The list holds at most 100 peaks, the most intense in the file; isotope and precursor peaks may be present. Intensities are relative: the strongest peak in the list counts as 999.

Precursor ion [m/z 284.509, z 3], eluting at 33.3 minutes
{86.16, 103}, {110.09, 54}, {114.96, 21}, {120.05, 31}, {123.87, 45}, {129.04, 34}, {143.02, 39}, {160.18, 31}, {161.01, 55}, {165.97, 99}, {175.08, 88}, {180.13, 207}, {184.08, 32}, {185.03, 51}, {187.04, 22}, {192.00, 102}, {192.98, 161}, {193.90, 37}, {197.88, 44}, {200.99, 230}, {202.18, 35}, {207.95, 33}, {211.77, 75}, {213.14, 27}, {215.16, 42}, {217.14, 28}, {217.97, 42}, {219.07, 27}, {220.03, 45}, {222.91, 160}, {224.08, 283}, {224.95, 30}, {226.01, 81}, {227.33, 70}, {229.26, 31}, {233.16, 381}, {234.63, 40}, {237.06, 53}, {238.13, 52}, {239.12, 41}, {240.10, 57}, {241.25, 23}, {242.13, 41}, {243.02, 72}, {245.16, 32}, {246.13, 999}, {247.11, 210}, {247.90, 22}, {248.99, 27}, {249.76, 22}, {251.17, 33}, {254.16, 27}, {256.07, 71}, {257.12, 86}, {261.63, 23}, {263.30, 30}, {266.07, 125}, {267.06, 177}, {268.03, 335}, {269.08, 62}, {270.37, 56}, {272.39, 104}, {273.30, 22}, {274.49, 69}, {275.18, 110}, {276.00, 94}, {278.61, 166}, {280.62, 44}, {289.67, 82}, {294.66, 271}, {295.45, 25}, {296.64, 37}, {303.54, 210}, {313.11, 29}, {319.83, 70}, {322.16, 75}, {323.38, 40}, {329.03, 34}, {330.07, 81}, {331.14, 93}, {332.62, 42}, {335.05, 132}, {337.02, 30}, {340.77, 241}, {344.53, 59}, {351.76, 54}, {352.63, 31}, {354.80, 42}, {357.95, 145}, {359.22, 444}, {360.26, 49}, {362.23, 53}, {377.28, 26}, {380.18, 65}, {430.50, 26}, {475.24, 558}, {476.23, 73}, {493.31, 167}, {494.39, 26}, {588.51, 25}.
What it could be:
1) EHILLAR	near certain, 99%
Modified residues: none
Chemical formula: C38H66N12O10
Theoretical neutral mass: 850.5025 Da
Backbone bonds with an ion: 5 of 6
Protein match: Elongation factor Tu (tuf, A0A1E7YQP0)
Residues: 118-124
Residues the ladder does not order: E1-H2
Explained peaks: 86.16 imm(L/I) | 110.09 imm(H) | 175.08 y1 | 180.13 y3 2+ | 246.13 y2 | 267.06 b2 | 278.61 precursor-H2O 3+ | 294.66 b5-H2O 2+ | 303.54 b5 2+ | 359.22 y3 | 360.26 y3 M+1 | 380.18 b3 | 475.24 b4-H2O | 476.23 b4-H2O M+1 | 493.31 b4 | 494.39 b4 M+1

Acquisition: The material is from Acidithiobacillus caldus. The sample: strain: DSM 8584; genome: GCF_000175575.2; setting: axenic continuous culture, 38 °C; medium: Mackintosh basal salt medium with 5 mM potassium tetrathionate, pH 2.0. Peptides were produced with trypsin as the protease. For these measurements the instrument was LTQ Orbitrap Elite and fragmentation was done by CID. Low-resolution MS/MS; allow 0.5 m/z on fragment masses.